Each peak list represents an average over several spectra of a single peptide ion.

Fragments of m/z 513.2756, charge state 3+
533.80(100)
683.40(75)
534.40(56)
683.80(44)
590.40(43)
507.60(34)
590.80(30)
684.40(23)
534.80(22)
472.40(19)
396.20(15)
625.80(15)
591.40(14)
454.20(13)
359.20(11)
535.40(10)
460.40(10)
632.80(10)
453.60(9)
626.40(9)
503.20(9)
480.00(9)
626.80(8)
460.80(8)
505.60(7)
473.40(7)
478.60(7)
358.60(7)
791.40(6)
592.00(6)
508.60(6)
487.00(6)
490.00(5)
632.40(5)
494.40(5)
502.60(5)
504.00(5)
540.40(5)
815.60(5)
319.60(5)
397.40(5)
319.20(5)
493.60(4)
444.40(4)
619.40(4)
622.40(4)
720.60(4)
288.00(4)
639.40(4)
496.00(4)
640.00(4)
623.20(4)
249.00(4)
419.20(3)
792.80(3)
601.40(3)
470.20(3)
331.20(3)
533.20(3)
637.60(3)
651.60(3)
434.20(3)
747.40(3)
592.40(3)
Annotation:
- b3, 288.00
- b4, 359.20
- y8²⁺, 396.20
- b5-H2O, 454.20
- y9²⁺, 460.40
- b5, 472.40
- b5 iso1, 473.40
- precursor-H2O³⁺, 507.60
- y10²⁺, 533.80
- y5, 540.40
- y11²⁺, 590.40
- y12²⁺, 625.80
- y13²⁺, 683.40
- b7, 747.40
- y8, 791.40
Ranking:
- ATDALFKPGPPGNPR [99%]
Explained intensity: 46%
Cleavages seen: 7 of 14

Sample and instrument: This one is from Danio rerio. Fragmentation mode: CID. Fragment m/z values are accurate only to about 0.5.